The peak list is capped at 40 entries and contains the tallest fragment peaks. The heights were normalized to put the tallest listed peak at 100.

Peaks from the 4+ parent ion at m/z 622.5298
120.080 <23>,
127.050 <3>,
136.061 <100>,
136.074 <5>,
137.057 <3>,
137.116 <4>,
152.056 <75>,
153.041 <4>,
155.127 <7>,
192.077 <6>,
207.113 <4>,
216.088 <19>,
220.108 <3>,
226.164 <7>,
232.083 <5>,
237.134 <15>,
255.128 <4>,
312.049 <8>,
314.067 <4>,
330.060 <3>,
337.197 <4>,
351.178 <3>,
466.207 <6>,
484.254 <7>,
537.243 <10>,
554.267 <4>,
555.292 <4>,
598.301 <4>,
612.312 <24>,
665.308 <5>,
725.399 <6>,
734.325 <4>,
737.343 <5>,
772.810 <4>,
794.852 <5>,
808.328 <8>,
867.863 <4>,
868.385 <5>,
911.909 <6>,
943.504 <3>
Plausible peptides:
1. VHNDAQSFDYDHDAFLGAEEAK[Label:13C(6)15N(2)] | 0.99
Modified residues: a heavy SILAC label on K22
Intensity explained: 41%
Backbone bonds with an ion: 17 of 21
Protein: Calumenin (CALU, O43852)
Protein's organism: Homo sapiens
Precursor neutral mass: 2486.090 Da
Peak assignments:
ion	m/z
imm F	120.080
imm Y	136.074
y1-H2O	137.116
y1	155.127
y2	226.164
b2	237.134
y3-H2O	337.197
b3	351.178
b4	466.207
y4	484.254
b5	537.243
y5	555.292
y11^2	598.301
y6	612.312
b6	665.308
y7	725.399
b7-H2O	734.325
y13^2	737.343
b13^2	772.810
y14^2	794.852
b14^2	808.328
y15^2	868.385
y16^2	911.909
y9	943.504

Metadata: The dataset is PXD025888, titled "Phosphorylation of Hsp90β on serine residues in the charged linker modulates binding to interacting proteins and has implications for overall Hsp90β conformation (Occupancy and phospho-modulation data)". Derived from Homo sapiens. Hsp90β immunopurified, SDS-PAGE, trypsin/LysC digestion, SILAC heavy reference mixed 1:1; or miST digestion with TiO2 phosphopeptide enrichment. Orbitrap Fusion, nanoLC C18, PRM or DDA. The mass spectrometer was Orbitrap Fusion.